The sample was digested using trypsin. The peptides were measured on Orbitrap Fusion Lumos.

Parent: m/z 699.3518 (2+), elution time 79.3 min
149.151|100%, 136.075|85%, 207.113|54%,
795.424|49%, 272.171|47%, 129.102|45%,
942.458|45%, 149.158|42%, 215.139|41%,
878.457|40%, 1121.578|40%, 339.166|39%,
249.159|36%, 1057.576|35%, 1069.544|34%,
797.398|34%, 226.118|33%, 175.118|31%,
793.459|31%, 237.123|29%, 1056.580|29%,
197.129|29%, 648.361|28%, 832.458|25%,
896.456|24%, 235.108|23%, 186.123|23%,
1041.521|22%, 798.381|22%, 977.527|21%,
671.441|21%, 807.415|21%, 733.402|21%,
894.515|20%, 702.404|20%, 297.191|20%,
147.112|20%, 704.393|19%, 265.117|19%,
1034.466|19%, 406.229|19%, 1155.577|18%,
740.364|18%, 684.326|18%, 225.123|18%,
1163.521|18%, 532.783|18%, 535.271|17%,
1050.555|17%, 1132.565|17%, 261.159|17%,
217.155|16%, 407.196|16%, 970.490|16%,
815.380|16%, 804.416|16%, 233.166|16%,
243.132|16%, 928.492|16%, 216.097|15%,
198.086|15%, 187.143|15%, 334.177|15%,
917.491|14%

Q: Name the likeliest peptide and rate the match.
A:
1. ELNVM[Oxidation]FIETSAK - 99%

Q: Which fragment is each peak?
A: 147.112 is y1, 406.229 is y4, 535.271 is y5, 648.361 is y6, 795.424 is y7, 942.458 is y8, 1041.521 is y9, 1155.577 is y10, 243.132 is b2, 129.102 is y1-H2O, 878.457 is y8-CH4SO, 977.527 is y9-CH4SO, 225.123 is b2-H2O, 339.166 is b3-H2O, 1163.521 is b10-NH3, 215.139 is a2

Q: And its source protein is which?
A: Ras-related protein Rab-6A (RAB6A, P20340), residues 147 to 158.

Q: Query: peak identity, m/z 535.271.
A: The ion at m/z 535.271 is y5, corresponding to the last 5 residues (ETSAK), charge 1+.

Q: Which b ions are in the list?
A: b2.

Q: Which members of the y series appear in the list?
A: y1, y4, y5, y6, y7, y8, y9 and y10.